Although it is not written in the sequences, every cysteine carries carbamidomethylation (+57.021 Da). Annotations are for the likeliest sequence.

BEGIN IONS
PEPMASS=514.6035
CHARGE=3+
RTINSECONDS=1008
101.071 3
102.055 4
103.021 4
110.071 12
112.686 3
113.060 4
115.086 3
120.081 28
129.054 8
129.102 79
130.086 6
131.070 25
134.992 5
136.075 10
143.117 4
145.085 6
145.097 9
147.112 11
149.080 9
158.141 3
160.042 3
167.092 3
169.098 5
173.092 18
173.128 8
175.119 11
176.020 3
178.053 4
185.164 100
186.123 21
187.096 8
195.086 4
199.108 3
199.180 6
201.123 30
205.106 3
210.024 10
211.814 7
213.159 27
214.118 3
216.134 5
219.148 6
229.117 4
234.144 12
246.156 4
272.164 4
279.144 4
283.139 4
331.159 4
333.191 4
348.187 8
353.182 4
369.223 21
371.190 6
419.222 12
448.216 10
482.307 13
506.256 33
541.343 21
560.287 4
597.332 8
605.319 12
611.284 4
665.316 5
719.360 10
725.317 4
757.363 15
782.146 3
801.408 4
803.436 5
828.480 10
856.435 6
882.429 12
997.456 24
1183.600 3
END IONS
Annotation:
ion	m/z
y1	147.112
y2	234.144
y3	348.187
y4	419.222
y5	506.256
y6	605.319
y7	719.360
y8	882.429
y9	997.456
y12^2+	665.316
b2	213.159
y1-18	129.102
y1-17	130.086
y2-18	216.134
y3-17	331.159
a2	185.164
int(FGK)	333.191
int(FGKD)	448.216
imm(F)	120.081
imm(Y)	136.075
Shortlist:
  IVFGKDYNVSANSK	99%
Modified residues: none | Calculated monoisotopic mass: 1540.7886 Da | Cleavages seen: 10 of 13 | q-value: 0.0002 | Taxon: Mus musculus

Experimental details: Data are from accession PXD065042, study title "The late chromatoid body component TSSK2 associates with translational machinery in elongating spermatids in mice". Organism: Mus musculus. Testis lysate in 1% Triton X-100; co-IP with anti-TSSK2 or mouse IgG on Protein G Dynabeads; on-bead digestion; nano-LC C18 40 min gradient; Q Exactive HF DDA top-10 HCD; Mascot/Proteome Discoverer search. Experimental condition: strain: C57BL/6; material: testis lysate; treatment: anti-TSSK2 immunoprecipitation; extract: co-immunoprecipitation on Protein G beads. The enzyme used for digestion was trypsin. Precursors were fragmented using HCD; instrument: Q Exactive HF.